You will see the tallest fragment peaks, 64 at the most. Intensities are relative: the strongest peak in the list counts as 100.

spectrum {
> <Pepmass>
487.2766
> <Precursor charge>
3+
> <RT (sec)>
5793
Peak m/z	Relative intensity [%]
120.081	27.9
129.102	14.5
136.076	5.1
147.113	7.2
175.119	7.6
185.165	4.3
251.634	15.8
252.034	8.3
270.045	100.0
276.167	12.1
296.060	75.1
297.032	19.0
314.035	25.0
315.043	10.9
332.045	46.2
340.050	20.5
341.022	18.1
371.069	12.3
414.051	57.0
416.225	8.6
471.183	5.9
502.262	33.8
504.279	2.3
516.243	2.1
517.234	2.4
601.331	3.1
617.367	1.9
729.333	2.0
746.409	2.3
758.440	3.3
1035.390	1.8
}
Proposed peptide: LVQYLEIVPETR
Confidence: 99%
Other possibilities: none close
PTMs: none
Chemical formula: C67H110N16O20
Theoretical neutral mass: 1458.8082 Da
Matched intensity: 16%
Bonds covered: 7 of 11
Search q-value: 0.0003
Protein: F-box/WD repeat-containing protein 8 (FBXW8, Q8N3Y1)
Protein positions: 344-355
Organism: Homo sapiens
Measured neutral mass: 1458.808 Da
Order not shown by the fragments: L1-Y4, P9-E10
Fragment ions: 502.262 -> y4; 251.634 -> y4^2+; 276.167 -> y2; 175.119 -> y1; 136.076 -> imm Y; 185.165 -> a2; 601.331 -> y5; 746.409 -> b6; 504.279 -> b4; 617.367 -> b5

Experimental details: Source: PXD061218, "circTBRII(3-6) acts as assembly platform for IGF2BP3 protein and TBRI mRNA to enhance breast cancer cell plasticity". In terms of species, the sample is from Homo sapiens. Recorded for this sample: strain: MDA-MB-231; material: cell lysate; extract: RNA pull-down with biotinylated antisense probe, on-bead tryptic digest. The proteins had been digested by trypsin. Spectra were recorded on Orbitrap Exploris 480 using HCD fragmentation.